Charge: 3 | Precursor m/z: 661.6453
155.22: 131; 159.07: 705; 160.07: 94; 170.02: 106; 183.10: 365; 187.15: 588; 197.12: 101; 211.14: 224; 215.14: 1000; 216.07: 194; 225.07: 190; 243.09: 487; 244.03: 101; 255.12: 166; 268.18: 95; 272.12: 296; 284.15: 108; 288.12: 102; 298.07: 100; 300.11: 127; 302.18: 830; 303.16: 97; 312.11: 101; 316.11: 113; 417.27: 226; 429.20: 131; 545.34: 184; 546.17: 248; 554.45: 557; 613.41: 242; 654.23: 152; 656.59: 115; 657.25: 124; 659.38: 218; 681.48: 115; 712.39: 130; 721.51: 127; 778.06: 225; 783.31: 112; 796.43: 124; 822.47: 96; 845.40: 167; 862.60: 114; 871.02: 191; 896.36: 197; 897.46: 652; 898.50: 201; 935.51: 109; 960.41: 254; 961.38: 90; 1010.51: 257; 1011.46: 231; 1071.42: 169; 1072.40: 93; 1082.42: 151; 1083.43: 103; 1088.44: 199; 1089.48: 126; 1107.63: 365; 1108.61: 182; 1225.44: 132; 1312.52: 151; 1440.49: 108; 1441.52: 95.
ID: IEWLESHQDADIEDFK[+8.0142]
Conf.: very strong, 99%
Bonds covered: 14 of 15
Residues the ladder does not order: A10-D11
Ions assigned: a2 at 215.14, y2 at 302.18, imm(W) at 159.07, b2 at 243.09, y8 at 960.41, y4 at 546.17, y10²⁺ at 613.41, y3 at 417.27, y13²⁺ at 778.06, y5 at 659.38, y9 at 1088.44, y14²⁺ at 871.02, b2-H2O at 225.07, y9-NH3 at 1071.42, y7 at 845.40, y11 at 1312.52, y10 at 1225.44, b3 at 429.20, y1 at 155.22, y12-H2O²⁺ at 712.39, y12²⁺ at 721.51, y9 isotope at 1089.48, y11²⁺ at 657.25, y15²⁺ at 935.51, y2-H2O at 284.15, y9-NH3 isotope at 1072.40, y8 isotope at 961.38

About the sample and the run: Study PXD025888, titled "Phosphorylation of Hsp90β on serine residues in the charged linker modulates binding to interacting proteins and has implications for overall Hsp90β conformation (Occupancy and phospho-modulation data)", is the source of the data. The sample was prepared from Homo sapiens. Measurements were performed with Orbitrap Fusion as the instrument. The fragment scans are low resolution (about ±0.5 m/z).